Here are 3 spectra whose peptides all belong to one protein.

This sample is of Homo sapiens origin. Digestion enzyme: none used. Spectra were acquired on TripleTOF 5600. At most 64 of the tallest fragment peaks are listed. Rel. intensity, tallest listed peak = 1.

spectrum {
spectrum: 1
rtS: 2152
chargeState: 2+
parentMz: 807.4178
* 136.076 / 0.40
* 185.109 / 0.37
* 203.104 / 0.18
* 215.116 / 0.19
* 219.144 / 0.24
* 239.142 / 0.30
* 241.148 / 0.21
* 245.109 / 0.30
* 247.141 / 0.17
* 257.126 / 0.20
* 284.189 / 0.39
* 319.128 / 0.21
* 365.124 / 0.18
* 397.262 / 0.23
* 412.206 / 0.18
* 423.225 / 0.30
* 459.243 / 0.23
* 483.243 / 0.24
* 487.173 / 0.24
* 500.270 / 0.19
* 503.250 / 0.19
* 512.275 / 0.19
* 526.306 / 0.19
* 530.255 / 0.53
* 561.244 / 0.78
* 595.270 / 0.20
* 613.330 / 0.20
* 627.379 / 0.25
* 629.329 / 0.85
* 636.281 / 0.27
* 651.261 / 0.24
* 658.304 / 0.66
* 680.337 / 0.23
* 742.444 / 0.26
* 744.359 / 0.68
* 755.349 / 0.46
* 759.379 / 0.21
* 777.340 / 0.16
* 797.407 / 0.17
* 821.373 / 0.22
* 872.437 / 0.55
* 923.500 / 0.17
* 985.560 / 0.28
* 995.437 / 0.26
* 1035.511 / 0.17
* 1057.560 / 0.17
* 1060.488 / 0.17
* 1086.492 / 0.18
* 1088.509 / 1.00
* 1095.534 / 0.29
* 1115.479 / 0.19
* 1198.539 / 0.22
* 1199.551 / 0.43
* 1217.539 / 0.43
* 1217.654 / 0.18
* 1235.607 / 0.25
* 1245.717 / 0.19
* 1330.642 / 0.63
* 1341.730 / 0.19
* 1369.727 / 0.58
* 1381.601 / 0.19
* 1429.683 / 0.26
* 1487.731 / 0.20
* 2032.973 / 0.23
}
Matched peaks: 245.11 y2, 530.26 y4, 744.36 y6, 872.44 y7, 1088.51 y9, 1217.54 y10, 1330.64 y11, 1429.68 y12, 284.19 b3, 526.31 b5, 629.33 b6, 742.44 b7, 1369.73 b12, 1199.55 y10-H2O, 1341.73 a12
Best candidate: LAVLECLQDVREPE, probability 0.99

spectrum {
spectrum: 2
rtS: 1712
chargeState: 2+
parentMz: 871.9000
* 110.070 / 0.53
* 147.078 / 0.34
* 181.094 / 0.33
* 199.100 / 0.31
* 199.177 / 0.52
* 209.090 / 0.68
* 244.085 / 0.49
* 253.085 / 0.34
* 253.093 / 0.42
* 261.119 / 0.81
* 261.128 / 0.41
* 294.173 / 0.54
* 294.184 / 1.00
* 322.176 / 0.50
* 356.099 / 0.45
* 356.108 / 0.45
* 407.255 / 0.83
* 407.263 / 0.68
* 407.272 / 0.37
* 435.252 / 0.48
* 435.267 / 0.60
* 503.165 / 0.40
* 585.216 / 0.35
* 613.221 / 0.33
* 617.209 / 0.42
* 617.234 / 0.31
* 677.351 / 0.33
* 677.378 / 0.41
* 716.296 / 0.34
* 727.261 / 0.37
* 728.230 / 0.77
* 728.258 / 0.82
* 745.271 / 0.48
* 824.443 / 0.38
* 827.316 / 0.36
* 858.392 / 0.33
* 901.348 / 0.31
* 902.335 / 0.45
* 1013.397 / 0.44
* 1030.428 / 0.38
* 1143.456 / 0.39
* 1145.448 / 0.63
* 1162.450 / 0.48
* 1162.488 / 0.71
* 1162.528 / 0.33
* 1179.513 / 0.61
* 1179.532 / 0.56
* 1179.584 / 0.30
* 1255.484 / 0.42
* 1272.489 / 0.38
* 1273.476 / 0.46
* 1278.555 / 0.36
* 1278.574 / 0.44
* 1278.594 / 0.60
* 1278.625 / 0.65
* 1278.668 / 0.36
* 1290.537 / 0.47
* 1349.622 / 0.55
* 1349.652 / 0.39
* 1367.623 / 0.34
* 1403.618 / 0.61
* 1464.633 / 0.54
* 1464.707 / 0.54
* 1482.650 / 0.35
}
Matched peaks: 147.08 y1, 261.12 y2, 901.35 y8, 1162.45 y10, 1290.54 y11, 1403.62 y12, 1367.62 b12, 1482.65 b13, 244.09 y2-NH3, 1030.43 y9-H2O, 1145.45 y10-NH3, 1272.49 y11-H2O, 1273.48 y11-NH3, 209.09 b2-H2O, 322.18 b3-H2O, 435.27 b4-H2O, 677.35 b6-H2O, 824.44 b7-H2O, 1179.53 b10-H2O, 1278.59 b11-H2O, 1349.62 b12-H2O, 1464.63 b13-H2O, 199.10 a2, 356.10 internal CHD, 503.17 internal FCHD, 110.07 H immonium
Best candidate: EPIIQNFCHDVADNQ, probability 0.99

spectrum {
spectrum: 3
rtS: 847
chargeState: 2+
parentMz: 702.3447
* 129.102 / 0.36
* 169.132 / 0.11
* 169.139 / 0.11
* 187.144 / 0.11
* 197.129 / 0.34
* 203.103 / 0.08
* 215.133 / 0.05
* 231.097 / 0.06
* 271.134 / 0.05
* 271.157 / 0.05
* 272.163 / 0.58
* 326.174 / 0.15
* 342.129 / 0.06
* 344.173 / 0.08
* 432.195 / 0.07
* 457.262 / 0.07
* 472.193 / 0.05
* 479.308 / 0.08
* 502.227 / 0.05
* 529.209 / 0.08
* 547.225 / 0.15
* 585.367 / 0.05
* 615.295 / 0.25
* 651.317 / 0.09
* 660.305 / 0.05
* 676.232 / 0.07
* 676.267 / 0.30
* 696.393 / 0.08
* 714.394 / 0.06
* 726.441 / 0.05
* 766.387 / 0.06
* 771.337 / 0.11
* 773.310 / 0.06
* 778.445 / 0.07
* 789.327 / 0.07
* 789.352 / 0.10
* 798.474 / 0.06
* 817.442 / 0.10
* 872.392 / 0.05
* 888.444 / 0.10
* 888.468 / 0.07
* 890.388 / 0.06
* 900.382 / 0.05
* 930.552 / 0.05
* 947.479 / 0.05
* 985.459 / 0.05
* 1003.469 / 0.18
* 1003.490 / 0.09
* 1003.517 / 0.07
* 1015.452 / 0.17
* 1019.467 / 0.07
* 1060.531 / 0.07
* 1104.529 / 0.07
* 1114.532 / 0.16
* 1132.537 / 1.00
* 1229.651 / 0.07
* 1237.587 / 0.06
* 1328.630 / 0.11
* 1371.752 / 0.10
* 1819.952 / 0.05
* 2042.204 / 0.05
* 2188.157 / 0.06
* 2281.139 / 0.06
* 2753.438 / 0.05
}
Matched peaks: 272.16 y3, 1060.53 y10, 215.13 b2, 344.17 b3, 457.26 b4, 585.37 b5, 714.39 b6, 817.44 b7, 888.44 b8, 1003.47 b9, 502.23 b9 2+, 1132.54 b10, 615.30 b11 2+, 1328.63 b12, 197.13 b2-H2O, 326.17 b3-H2O, 696.39 b6-H2O, 985.46 b9-H2O, 1114.53 b10-H2O, 187.14 a2, 1104.53 a10, 203.10 internal TE-CO, 231.10 internal TE, 342.13 internal DEP, 432.20 internal KECA
Best candidate: ITEIKECADEPVG, probability 0.99

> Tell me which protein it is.
Golgi apparatus protein 1 (GLG1, Q92896).

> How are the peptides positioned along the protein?
LAVLECLQDVREPE (135-148), ITEIKECADEPVG (184-196), EPIIQNFCHDVADNQ (697-711).

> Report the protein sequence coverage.
Sequence coverage: 42/1179 residues, 4%.